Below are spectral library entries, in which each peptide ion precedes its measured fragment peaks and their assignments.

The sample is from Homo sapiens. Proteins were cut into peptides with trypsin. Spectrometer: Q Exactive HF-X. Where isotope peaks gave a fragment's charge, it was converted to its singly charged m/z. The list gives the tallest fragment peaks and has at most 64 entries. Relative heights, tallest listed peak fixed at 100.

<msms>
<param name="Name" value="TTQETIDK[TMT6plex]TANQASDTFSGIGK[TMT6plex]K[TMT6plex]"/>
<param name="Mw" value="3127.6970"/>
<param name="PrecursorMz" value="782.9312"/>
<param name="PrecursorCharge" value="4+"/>
<mz>101.071 110.071 120.081 136.076 152.057 157.097 175.108 185.092 203.102 212.103 213.087 230.114 230.170 240.098 241.082 243.109 248.181 258.109 313.149 331.161 341.146 342.128 359.156 376.276 460.203 473.294 543.241 687.426 706.058 775.449 776.448 790.556 801.540 840.481 903.641 960.663 1047.695 1102.600 1177.641 1194.763 1211.649 1295.812 1410.836 1497.871 1568.908 1696.966 1793.986 1811.010 1882.043 1983.094 2026.060 2340.356 2347.372 2437.357 2455.377 2568.463 2652.493 2669.514 2780.531 2798.554 2890.564 2909.589 2926.609 3064.454</mz>
<I>31 6 7 5 6 7 15 15 10 5 9 18 52 7 9 9 6 14 16 8 7 6 7 29 7 6 6 8 5 6 7 33 5 8 10 28 56 6 6 34 5 57 29 100 70 18 7 31 12 14 11 35 88 12 41 14 12 31 12 36 6 12 12 12</I>
<label>"imm(Q)" "" "imm(F)" "" "" "" "a_2" "b_2-18" "b_2" "internal TQ-18" "" "internal TQ" "tag ion" "internal QE-18" "" "internal NQ" "" "internal QE" "b_3-18" "b_3" "internal TQE-18" "" "internal TQE" "y_1" "b_4" "internal DK[TMT6plex]" "b_5-18" "internal TIDK[TMT6plex]" "" "" "y_11-17^2" "y_3" "" "y_12-17^2" "y_4" "y_5" "y_6" "" "" "y_7" "" "y_8" "y_9" "y_10" "y_11" "y_12" "y_13-17" "y_13" "y_14" "y_15" "" "y_16" "" "y_17-18" "y_17" "y_18" "y_19-17" "y_19" "y_20-18" "y_20" "" "y_21-17" "y_21" ""</label>
</msms>
Conf.: 99%

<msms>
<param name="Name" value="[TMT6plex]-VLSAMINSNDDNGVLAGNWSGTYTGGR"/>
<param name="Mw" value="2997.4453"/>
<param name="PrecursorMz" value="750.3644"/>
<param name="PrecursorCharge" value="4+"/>
<mz>101.071 102.055 104.053 110.071 120.081 133.043 136.076 141.102 159.092 169.097 169.134 175.119 197.128 201.123 226.119 227.103 228.135 229.118 230.170 242.150 248.181 258.108 283.140 288.203 289.162 329.238 344.213 357.159 368.229 371.708 376.276 390.210 396.225 400.276 442.323 487.309 498.288 504.335 529.355 547.345 553.272 572.398 582.385 589.322 600.393 617.361 617.419 645.357 703.440 711.342 731.434 743.467 798.375 813.481 841.477 843.515 958.557 984.452 985.468 1155.516 1226.553 1339.637 1488.866 1656.995</mz>
<I>9 5 9 20 28 15 10 7 42 8 18 12 14 6 8 9 7 6 36 5 21 9 17 26 6 6 8 7 8 7 43 7 6 8 6 11 38 46 14 25 7 5 6 10 54 49 18 100 6 26 73 9 43 9 19 64 13 7 5 16 8 8 30 6</I>
<label>"" "" "imm(M)" "" "" "" "imm(Y)" "" "imm(W)" "" "" "y_1" "" "" "" "" "" "" "tag ion" "internal LAG" "" "" "" "" "y_3" "b_1" "" "" "" "" "" "y_4" "" "" "b_2" "" "" "" "b_3" "" "y_5" "a_4" "b_4-18" "" "b_4" "" "" "" "a_5" "y_7" "b_5" "" "y_8" "" "" "" "b_7" "y_9" "" "y_11" "y_12" "y_13" "" ""</label>
</msms>
Conf.: 90%